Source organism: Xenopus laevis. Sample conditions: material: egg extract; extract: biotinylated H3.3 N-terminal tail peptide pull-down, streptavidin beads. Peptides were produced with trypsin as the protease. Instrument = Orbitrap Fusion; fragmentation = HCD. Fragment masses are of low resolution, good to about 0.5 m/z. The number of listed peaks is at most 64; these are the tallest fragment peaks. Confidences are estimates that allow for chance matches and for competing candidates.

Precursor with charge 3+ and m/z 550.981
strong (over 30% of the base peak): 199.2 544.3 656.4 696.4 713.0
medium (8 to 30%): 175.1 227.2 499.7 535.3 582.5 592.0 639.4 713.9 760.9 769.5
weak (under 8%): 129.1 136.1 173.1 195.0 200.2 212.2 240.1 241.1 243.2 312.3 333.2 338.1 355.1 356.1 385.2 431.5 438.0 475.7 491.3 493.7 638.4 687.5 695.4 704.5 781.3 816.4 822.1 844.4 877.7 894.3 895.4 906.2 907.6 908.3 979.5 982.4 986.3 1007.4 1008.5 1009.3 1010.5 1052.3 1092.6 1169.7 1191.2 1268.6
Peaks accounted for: y1 +R (175.1); y3 +SA (333.2); y8 2+ (431.5); y9 2+ +H (499.7); y10 2+ +A (535.3); y11 2+ +L (592.0); y12 2+ +E (656.4); y13 2+ +I (713.0); y14 2+ +L (769.5); b2 +LL (227.2); b5 +IEL (582.5); b8 +AHS (877.7); y5-NH3 (544.3); a2 (199.2); a3 (312.3); y14-NH3 2+ or y14-H2O 2+ (760.9)
Proposed peptide: LLIELAHSRGVESAR
Confidence in the match: 0.99
Modified residues: none
Formula: C71H123N23O22
Calculated monoisotopic mass: 1649.9213 Da
Intensity explained: 67%
Backbone bonds with an ion: 10 of 14
Protein match: Glucose-6-phosphate isomerase (gpi.L, A0A1L8GL32)
Taxon: Xenopus laevis
Residues the ladder does not order: R9-E12, S13-A14